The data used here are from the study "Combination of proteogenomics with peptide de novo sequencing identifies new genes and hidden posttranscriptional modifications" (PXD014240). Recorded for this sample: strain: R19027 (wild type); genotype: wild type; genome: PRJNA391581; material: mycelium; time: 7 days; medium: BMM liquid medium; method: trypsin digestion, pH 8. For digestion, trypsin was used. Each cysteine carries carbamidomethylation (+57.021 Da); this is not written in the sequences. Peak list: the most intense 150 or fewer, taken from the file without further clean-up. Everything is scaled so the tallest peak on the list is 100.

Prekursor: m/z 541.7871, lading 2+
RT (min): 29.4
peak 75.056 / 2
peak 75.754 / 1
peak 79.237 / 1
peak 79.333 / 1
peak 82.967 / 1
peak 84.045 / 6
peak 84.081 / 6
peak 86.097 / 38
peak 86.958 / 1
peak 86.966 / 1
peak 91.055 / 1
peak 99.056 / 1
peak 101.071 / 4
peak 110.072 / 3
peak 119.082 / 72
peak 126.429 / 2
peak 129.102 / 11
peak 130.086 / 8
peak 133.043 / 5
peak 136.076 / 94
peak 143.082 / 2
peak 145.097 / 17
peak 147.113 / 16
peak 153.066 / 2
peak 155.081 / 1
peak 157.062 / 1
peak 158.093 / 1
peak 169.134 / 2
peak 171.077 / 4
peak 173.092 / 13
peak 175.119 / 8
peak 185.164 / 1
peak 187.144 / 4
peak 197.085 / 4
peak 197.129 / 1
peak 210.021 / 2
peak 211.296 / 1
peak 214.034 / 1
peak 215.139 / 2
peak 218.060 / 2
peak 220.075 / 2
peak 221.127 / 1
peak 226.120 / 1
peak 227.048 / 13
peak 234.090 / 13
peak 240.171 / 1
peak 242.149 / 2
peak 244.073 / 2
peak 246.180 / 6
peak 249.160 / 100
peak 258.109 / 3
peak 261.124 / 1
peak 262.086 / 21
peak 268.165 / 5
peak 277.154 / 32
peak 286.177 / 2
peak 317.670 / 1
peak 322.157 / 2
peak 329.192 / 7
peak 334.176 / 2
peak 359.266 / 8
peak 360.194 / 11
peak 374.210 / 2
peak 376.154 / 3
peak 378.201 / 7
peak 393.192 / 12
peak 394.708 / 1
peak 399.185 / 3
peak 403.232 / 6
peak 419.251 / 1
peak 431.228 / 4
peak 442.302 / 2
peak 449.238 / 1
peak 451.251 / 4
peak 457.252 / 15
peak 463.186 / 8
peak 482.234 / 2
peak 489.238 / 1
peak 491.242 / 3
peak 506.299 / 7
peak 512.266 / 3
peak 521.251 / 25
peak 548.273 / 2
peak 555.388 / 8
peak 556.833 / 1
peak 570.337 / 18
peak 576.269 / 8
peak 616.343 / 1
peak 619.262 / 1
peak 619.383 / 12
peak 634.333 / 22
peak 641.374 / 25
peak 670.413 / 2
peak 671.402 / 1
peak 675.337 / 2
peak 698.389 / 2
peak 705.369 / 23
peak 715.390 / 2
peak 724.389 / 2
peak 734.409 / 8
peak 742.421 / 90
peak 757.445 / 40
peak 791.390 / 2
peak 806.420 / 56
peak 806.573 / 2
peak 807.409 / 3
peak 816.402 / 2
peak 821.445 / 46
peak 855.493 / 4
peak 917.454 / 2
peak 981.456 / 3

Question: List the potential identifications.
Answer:
1) YLTALQAM[+15.9949]R (confident)

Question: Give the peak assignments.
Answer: 175.119 y1, 322.157 y2, 393.192 y3, 521.251 y4, 261.124 y4++, 634.333 y5, 317.670 y5++, 705.369 y6, 806.420 y7, 277.154 b2, 378.201 b3, 449.238 b4, 158.093 y1-NH3, 329.192 y3-CH4SO, 457.252 y4-CH4SO, 570.337 y5-CH4SO, 641.374 y6-CH4SO, 742.421 y7-CH4SO, 394.708 y7-H2O++, 451.251 y8-H2O++, 360.194 b3-H2O, 431.228 b4-H2O, 249.160 a2, 145.097 TA-CO internal, 155.081 TA-H2O internal, 173.092 TA internal, 187.144 LT-CO internal, 197.129 LT-H2O internal, 215.139 LT internal, 242.149 LQ internal, 268.165 LTA-H2O internal, 286.177 LTA internal, 84.045 imm. Q-NH3, 86.097 imm. L/I, 101.071 imm. Q, 136.076 imm. Y

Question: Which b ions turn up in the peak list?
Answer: b2, b3 and b4.

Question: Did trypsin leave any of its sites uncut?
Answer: It has none.

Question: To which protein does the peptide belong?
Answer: Dilute domain-containing protein (SMACR_02498, A0A8S8ZHZ0), residues 693 to 701.